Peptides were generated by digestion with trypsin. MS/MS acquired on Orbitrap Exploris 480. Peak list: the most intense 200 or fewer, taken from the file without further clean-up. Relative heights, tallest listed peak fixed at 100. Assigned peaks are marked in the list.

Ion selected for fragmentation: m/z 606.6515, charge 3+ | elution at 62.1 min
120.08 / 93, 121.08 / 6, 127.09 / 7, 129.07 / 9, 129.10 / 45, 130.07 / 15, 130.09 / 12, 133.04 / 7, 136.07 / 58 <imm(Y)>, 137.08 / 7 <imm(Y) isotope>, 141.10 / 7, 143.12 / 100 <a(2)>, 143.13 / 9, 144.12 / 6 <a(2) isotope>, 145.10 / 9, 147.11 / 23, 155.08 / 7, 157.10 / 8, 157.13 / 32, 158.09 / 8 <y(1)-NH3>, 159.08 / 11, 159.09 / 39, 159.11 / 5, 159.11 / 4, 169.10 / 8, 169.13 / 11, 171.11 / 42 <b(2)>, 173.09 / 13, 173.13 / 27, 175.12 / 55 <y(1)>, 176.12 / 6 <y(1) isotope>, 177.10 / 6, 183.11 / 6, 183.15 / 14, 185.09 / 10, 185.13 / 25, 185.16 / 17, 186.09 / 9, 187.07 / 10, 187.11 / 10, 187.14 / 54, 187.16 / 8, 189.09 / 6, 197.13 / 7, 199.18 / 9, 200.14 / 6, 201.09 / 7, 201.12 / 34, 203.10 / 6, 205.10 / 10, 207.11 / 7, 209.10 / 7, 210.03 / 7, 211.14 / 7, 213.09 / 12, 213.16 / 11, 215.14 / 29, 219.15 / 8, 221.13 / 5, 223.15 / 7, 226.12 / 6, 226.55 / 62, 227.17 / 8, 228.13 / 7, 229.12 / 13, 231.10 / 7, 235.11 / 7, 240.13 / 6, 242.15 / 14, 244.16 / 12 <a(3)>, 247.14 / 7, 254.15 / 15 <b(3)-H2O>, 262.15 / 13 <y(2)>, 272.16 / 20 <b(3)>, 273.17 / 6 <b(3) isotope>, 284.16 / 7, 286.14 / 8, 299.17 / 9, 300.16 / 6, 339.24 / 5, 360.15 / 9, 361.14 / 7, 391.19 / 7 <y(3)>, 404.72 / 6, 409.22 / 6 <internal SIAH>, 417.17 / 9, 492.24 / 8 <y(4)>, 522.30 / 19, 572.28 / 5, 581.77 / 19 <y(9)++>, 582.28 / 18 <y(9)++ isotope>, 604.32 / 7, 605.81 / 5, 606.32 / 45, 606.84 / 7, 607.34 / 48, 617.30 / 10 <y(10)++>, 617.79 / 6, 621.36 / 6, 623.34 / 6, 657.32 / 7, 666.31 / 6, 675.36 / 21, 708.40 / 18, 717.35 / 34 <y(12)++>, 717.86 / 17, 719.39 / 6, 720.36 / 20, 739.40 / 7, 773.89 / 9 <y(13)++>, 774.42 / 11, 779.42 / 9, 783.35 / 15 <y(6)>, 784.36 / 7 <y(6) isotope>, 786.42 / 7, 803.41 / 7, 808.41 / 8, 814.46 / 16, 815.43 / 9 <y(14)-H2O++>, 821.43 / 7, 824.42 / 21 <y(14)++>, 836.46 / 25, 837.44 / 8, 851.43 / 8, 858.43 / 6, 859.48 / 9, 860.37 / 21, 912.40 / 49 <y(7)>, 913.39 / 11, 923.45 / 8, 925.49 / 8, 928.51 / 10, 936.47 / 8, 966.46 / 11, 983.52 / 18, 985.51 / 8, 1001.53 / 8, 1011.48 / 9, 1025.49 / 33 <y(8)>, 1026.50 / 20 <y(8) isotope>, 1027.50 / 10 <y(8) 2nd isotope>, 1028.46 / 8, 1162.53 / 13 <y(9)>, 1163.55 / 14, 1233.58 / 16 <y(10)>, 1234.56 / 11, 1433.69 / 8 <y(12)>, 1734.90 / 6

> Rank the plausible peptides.
GITISIAHIEYQTESR, probability 99%

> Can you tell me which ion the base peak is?
The peak at m/z 143.12 is assigned to a(2), which represents the first 2 residues (GI), charge 1+, minus CO.

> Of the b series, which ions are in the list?
b2 and b3.

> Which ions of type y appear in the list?
y1, y2, y3, y4, y6, y7, y8, y9, y10, y12, y13 and y14.

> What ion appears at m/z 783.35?
That peak, m/z 783.35, is y(6): the last 6 residues (YQTESR), charge 1+.